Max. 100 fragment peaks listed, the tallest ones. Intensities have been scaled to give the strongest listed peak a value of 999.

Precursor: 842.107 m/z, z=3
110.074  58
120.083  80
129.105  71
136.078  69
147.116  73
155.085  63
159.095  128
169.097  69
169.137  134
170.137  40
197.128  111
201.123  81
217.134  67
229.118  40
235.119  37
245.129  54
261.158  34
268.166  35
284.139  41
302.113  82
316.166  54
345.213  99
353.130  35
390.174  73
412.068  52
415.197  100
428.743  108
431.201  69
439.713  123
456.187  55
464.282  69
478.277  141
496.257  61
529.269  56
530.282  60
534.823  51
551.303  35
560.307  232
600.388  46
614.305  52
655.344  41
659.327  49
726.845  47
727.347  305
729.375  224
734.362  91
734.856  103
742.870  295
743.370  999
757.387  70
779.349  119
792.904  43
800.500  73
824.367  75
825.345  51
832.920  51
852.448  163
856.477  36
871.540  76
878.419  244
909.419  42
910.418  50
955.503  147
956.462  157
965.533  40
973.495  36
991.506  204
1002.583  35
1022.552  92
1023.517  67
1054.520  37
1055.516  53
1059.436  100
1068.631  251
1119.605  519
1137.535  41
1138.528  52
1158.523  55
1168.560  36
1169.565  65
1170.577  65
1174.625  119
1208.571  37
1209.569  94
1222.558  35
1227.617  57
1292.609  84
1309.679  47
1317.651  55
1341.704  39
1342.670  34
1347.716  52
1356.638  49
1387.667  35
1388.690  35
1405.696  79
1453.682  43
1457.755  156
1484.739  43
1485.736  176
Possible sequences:
1. HPSM(ox)PNVVIWDLPGIGTTTFPTK: 99%
Modified residues: oxidation on M4
Backbone bonds with an ion: 11 of 22
Peaks accounted for: 201.123 internal-DL-CO | 217.134 internal-FP-CO | 229.118 internal-DL | 235.119 b2+ | 245.129 internal-FP | 268.166 internal-LPG | 302.113 internal-WD | 345.213 y3+ | 415.197 internal-IWD | 431.201 b8-NH3++ | 439.713 b8++ | 496.257 b9++ | 551.303 y11-H2O++ | 560.307 y11++ | 742.870 b13-H2O++ | 743.370 b13-NH3++ | 779.349 b7+ | 852.448 y8+ | 878.419 b8+ | 965.533 y9+ | 973.495 b9-H2O+ | 991.506 b9+ | 1022.552 y10+ | 1119.605 y11+ | 1292.609 b11+ | 1341.704 b12-CH4SO+ | 1347.716 y13+ | 1405.696 b12+ | 1484.739 b13-H2O+

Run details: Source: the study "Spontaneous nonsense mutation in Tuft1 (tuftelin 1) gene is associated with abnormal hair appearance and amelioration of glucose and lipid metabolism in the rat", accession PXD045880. Organism(s): Rattus norvegicus. Sample details: strain: BXH6 recombinant inbred; material: liver; genotype: Tuft1 nonsense mutant. Enzyme: trypsin. The spectra come from Orbitrap Exploris 480, and fragmentation was by HCD.